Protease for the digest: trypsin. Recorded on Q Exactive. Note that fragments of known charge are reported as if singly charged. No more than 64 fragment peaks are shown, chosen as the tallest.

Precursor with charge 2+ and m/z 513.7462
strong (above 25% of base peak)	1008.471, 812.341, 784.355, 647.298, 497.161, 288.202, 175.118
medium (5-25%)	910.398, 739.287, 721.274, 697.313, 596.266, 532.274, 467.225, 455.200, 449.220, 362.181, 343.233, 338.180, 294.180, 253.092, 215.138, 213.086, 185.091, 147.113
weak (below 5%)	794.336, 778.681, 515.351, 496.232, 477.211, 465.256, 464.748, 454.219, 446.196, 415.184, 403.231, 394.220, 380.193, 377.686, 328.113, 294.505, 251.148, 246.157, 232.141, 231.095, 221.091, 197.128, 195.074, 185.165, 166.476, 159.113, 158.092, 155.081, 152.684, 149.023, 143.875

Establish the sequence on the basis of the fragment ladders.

The precursor appears at m/z 513.7462 with charge 2+; its neutral mass is 1025.478 Da.

y ladder, read from the C-terminal end, beginning with water plus a proton (19.018):
y1 175.118: +156.100 = R
y2 288.202: +113.084 = L/I
y3 403.231: +115.029 = D
y4 532.274: +129.043 = E
y5 647.298: +115.024 = D
y6 784.355: +137.057 = H
MH+ exceeds the last y ion by 242.13, corresponding to possibly E + L/I, or K + N (order not shown)

The b-ion series, read from the N-terminus, with a start of 1.007 (one proton):
b? 380.193: +379.186 = a stretch that the mass alone does not identify
b? 739.287: +359.094 = a stretch that the mass alone does not identify
Last b -> MH+ - H2O (whole peptide): 269.19 = possibly L/I + R (order not shown)

What the steps support is [gap 242.13]HDEDLR; they leave the rest open. I and L are not distinguished.

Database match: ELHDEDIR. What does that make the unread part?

EL accounts for the 242.13 gap (calc. 242.127).
Calculated mass 1025.478 Da; observed 1025.478 Da.

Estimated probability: 0.99
Fragment assignments: 158.092 [y1-NH3]; 175.118 [y1]; 215.138 [a2]; 251.148 [internal LH]; 253.092 [internal HD]; 288.202 [y2]; 362.181 [b3-H2O]; 380.193 [b3]; 403.231 [y3]; 449.220 [y7 2+]; 477.211 [b4-H2O]; 497.161 [internal HDED]; 532.274 [y4]; 647.298 [y5]; 721.274 [b6-H2O]; 739.287 [b6]; 784.355 [y6]